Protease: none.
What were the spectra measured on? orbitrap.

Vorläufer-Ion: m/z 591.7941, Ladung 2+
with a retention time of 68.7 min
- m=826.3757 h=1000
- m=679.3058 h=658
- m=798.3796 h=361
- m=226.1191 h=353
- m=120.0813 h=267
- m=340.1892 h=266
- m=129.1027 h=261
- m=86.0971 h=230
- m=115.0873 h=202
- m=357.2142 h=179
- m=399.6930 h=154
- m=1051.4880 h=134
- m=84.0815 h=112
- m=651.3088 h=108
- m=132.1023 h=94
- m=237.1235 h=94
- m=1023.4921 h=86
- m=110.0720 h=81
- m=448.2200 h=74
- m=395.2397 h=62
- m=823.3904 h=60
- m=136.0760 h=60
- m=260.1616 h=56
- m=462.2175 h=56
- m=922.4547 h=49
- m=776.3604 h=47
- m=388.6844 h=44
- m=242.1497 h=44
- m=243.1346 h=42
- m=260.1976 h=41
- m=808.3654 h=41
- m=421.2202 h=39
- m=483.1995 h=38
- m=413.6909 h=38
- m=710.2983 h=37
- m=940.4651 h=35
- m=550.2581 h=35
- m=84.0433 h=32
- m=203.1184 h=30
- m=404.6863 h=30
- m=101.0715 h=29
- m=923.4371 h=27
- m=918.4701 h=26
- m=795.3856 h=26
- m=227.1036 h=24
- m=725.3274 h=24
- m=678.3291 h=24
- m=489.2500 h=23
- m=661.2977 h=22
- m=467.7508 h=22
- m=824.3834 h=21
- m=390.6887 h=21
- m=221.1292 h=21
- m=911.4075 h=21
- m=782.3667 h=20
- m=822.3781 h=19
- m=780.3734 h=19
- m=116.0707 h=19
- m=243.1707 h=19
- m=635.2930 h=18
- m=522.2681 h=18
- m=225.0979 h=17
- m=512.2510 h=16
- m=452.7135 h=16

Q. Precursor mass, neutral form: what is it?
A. Mass (neutral) 1181.574 Da, computed as (m/z − 1.00728) × 2.

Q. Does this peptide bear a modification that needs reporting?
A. Modifications to report: none.

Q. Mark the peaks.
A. 826.3757: b6; 679.3058: b5; 798.3796: a6; 226.1191: int(PQ); 120.0813: imm. F; 340.1892: y3-NH3; 86.0971: imm. L/I; 357.2142: y3; 1051.4880: b8; 651.3088: a5; 132.1023: y1; 237.1235: a2; 1023.4921: a8; 136.0760: imm. Y; 260.1616: y2; 462.2175: b7++; 242.1497: y2-H2O; 243.1346: y2-NH3; 808.3654: b6-H2O; 421.2202: b3; 413.6909: b6++; 550.2581: b4; 84.0433: imm. E-H2O; 404.6863: b6-H2O++; 101.0715: imm. Q; 918.4701: y7; 661.2977: b5-H2O; 522.2681: a4

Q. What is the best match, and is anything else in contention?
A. TYREEFPQI
P(correct): 0.99
Other possibilities: n/a

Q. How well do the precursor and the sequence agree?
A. The error is +1.7 ppm relative to the theoretical m/z of 591.7931.

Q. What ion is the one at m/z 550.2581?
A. m/z 550.2581 is identified as b4, representing the first 4 residues (TYRE), charge 1+.

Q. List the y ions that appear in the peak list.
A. y1, y2, y3 and y7.

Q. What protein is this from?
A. Cysteine protease ATG4C (ATG4C, Q96DT6), residues 90 to 98.